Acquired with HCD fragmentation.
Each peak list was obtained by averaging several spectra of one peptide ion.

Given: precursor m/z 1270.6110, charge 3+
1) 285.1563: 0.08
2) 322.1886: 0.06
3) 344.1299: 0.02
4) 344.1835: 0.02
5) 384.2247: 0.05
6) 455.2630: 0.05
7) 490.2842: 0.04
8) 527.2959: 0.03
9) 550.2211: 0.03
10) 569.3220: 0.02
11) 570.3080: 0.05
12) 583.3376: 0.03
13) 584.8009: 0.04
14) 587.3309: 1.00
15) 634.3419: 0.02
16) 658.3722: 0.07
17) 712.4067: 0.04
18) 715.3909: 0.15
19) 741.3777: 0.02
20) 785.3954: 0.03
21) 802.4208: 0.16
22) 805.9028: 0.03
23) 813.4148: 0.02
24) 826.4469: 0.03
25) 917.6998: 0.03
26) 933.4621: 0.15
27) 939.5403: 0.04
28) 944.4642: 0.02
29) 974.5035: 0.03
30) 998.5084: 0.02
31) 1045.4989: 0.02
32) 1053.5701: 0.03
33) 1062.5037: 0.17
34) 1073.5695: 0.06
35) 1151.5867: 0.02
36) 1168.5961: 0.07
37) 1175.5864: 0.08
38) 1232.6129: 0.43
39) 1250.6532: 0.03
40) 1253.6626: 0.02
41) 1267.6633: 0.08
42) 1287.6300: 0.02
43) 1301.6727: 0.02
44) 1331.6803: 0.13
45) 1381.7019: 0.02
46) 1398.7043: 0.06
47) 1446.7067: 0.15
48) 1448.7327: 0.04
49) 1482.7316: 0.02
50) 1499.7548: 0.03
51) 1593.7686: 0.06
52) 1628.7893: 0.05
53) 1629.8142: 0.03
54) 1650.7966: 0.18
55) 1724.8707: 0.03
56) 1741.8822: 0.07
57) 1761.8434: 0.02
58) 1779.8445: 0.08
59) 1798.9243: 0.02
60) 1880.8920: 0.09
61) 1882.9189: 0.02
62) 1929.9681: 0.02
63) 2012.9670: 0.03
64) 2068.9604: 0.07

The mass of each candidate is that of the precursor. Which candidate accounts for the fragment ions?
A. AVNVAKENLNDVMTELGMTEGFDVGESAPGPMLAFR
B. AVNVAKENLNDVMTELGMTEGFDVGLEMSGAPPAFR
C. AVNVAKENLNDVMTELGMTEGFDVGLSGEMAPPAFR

Option: B; peptide: AVNVAKENLNDVMTELGMTEGFDVGLEMSGAPPAFR.

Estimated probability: 0.99
Assigned peaks:
y_2	322.1886
y_4	490.2842
y_5	587.3309
y_6	658.3722
y_7	715.3909
y_8	802.4208
y_9	933.4621
y_10	1062.5037
y_11	1175.5864
y_12	1232.6129
y_13	1331.6803
y_14	1446.7067
y_15	1593.7686
y_16	1650.7966
y_17	1779.8445
y_18	1880.8920
y_20	2068.9604
b_3	285.1563
b_4	384.2247
b_5	455.2630
b_7	712.4067
b_8	826.4469
b_9	939.5403
b_10	1053.5701
b_10 2+	527.2959
b_11	1168.5961
b_11 2+	584.8009
b_12	1267.6633
b_12 2+	634.3419
b_13	1398.7043
b_14	1499.7548
b_15	1628.7893
b_16	1741.8822
b_17	1798.9243
b_18	1929.9681
y_5-NH3	570.3080
y_8-NH3	785.3954
y_17-H2O	1761.8434
b_11-NH3	1151.5867
b_12-NH3	1250.6532
b_14-NH3	1482.7316
b_14-H2O 2+	741.3777
b_15-H2O 2+	805.9028
b_16-NH3	1724.8707
b_19-H2O	2012.9670
internal-TEL	344.1835
b_15 isotope	1629.8142